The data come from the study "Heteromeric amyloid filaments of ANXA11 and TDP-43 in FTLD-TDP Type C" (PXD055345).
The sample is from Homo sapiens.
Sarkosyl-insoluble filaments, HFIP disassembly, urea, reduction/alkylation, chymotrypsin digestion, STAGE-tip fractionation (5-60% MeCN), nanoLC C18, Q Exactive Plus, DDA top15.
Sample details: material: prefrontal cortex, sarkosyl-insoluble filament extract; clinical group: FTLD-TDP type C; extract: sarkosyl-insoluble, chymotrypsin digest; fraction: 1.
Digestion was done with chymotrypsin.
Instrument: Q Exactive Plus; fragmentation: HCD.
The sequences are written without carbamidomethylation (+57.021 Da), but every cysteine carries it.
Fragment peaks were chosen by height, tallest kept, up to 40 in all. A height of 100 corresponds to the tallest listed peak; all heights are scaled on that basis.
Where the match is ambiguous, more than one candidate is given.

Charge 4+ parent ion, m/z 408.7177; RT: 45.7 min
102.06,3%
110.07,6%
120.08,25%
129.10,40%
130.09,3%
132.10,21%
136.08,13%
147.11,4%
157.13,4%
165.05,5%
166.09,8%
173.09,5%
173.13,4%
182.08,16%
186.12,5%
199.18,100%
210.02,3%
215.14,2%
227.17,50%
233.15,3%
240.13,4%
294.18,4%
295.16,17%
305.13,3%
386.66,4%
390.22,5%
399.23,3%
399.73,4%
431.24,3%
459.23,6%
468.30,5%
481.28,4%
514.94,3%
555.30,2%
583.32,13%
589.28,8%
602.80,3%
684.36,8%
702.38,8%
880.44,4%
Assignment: AEKVSSLGKDWHKF [90%]
PTMs: none
Molecular formula: C75H114N20O21
Calculated mass: 1630.8467 Da
Precursor mass error: -3.1 ppm
Intensity explained: 15%
Bond coverage: 5 of 13
Neutral mass: 1630.842 Da
Order not fixed by the main ion series: A1-V4, S5-L7, G8-W11
Peak identities:
- y(1), 166.09
- y(2), 294.18
- y(3), 431.24
- y(7)^2, 459.23
- y(10)^2, 602.80
- a(2), 173.09
- imm E, 102.06
- imm H, 110.07
- imm F, 120.08